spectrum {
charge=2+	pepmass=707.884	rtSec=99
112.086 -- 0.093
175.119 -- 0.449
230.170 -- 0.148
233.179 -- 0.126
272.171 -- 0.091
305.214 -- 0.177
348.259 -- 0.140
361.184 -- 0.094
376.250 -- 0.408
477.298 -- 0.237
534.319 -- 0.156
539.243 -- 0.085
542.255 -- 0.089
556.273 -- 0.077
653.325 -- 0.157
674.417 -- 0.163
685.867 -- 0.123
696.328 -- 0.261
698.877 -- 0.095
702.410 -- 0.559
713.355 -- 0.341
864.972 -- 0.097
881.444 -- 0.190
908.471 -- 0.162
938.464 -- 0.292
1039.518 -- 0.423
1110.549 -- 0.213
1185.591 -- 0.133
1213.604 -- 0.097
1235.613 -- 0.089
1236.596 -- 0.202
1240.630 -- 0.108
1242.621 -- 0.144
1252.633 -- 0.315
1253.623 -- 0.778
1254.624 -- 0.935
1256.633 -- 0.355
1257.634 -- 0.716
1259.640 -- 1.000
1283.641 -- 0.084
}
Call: [TMTpro]-ATGPAPGPTGER - 99%
Elemental formula: C54[13C]7H100N16[15N]2O20 | Theoretical neutral mass: 1413.7537 Da | Bond coverage: 6 of 11 | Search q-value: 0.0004
Peak annotations: 112.086 [imm. R-NH3], 175.119 [y1], 305.214 [tag ion], 348.259 [a1], 361.184 [y3], 376.250 [b1], 477.298 [b2], 534.319 [b3], 539.243 [internal-PGPTGE], 542.255 [y5-NH3], 674.417 [a5], 696.328 [y7-NH3], 698.877 [prec-H2O^2], 702.410 [b5], 713.355 [y7], 881.444 [y9], 938.464 [y10], 1039.518 [y11]

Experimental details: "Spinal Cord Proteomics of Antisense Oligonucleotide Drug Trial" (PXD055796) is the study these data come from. Derived from Homo sapiens. Recorded for this sample: run type: fraction series; material: spinal cord tissue; extract: high-pH reversed-phase peptide fraction; fraction: 54. enzyme=trypsin. The measurements used Orbitrap Astral as the mass spectrometer and HCD for fragmentation.